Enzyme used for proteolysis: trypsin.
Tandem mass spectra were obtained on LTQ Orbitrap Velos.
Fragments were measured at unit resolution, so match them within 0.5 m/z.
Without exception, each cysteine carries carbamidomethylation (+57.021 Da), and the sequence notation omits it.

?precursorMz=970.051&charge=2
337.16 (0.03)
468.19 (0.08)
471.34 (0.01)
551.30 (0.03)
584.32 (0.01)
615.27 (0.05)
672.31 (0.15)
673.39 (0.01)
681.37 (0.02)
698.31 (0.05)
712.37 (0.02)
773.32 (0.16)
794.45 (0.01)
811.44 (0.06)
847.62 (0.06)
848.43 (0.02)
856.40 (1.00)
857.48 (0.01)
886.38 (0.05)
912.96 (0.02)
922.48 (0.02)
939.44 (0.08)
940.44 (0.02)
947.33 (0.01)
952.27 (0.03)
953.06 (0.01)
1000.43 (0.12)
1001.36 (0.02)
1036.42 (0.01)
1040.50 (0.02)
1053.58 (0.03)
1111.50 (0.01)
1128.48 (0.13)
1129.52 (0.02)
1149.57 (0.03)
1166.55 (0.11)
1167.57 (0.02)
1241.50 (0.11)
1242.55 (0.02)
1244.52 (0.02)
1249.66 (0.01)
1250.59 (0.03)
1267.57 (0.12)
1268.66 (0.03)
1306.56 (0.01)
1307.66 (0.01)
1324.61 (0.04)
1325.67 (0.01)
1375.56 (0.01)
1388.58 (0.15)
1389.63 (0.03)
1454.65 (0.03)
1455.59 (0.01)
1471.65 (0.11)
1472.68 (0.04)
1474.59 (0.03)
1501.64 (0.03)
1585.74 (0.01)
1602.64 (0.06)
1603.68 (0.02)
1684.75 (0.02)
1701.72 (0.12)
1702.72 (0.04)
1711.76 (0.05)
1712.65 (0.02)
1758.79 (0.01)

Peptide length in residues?
17 residues long.

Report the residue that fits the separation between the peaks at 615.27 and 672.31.
Gap of 57.04 observed, consistent with residue mass 57.02 for glycine (G).

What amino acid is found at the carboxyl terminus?
R (arginine).

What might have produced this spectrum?
1. NIPLLFLQNITGFMVGR(+6) (confidence 99%)

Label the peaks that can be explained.
* 856.40 = y15^2
* 773.32 = y7
* 672.31 = y6
* 1388.58 = y12
* 1128.48 = y10
* 1701.72 = b15
* 1000.43 = y9
* 1267.57 = b11
* 1166.55 = b10
* 1241.50 = y11
* 1471.65 = b13
* 939.44 = b8
* 468.19 = y4
* 1602.64 = b14
* 811.44 = b7
* 698.31 = b6
* 1711.76 = y15
* 615.27 = y5
* 886.38 = y8
* 1702.72 = b15 M+1
* 1472.68 = b13 M+1
* 1324.61 = b12
* 1501.64 = y13
* 1250.59 = b11-NH3
* 1053.58 = b9
* 1268.66 = b11 M+1
* 1389.63 = y12 M+1
* 551.30 = b5
* 1149.57 = b10-NH3
* 1454.65 = b13-NH3
* 337.16 = y3
* 1167.57 = b10 M+1
* 912.96 = y16^2
* 1129.52 = y10 M+1
* 1603.68 = b14 M+1
* 1712.65 = y15 M+1
* 1001.36 = y9 M+1
* 1242.55 = y11 M+1
* 940.44 = b8 M+1
* 1325.67 = b12 M+1
* 673.39 = y6 M+1
* 1758.79 = b16
* 1455.59 = b13-NH3 M+1